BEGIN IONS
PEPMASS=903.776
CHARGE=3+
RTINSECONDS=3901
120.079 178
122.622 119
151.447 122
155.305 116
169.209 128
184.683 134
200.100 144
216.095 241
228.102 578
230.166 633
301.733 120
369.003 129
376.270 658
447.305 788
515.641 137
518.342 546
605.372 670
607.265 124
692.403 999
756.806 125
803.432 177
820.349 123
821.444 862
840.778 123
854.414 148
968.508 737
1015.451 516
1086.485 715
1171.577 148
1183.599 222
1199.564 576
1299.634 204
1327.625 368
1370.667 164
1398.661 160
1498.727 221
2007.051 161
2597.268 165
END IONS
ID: LSELDDRADALQAGASQFESSAAK[+229.1629]
Certainty: confident
Lower-ranked matches: none
Mods: a TMT 6/10/11-plex tag on K24; Formula: C111[13C]4H186N31[15N]O43; Calculated monoisotopic mass: 2708.3456 Da; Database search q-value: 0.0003; Protein: Vesicle-associated membrane protein 1 (Vamp1, Q62442); Protein positions: 62-85; Observed mass: 2708.306 Da
Assigned peaks: 120.079 [immonium F], 200.100 [internal QA], 216.095 [internal SQ], 230.166 [tag ion], 376.270 [y1], 447.305 [y2], 518.342 [y3], 605.372 [y4], 692.403 [y5], 803.432 [y6-H2O], 821.444 [y6], 968.508 [y7], 1015.451 [b9], 1086.485 [b10], 1171.577 [a11], 1183.599 [y9], 1199.564 [b11], 1299.634 [a12], 1327.625 [b12], 1370.667 [a13], 1398.661 [b13]

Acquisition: Organism of origin: Mus musculus. Recorded for this sample: run type: fraction series; material: striatum; mixed conditions: vehicle + L-dopa and sitagliptin + L-dopa; fraction: fraction 03. The proteins were cleaved with trypsin. The mass spectrometer used was Orbitrap Exploris 240, with HCD as the fragmentation method.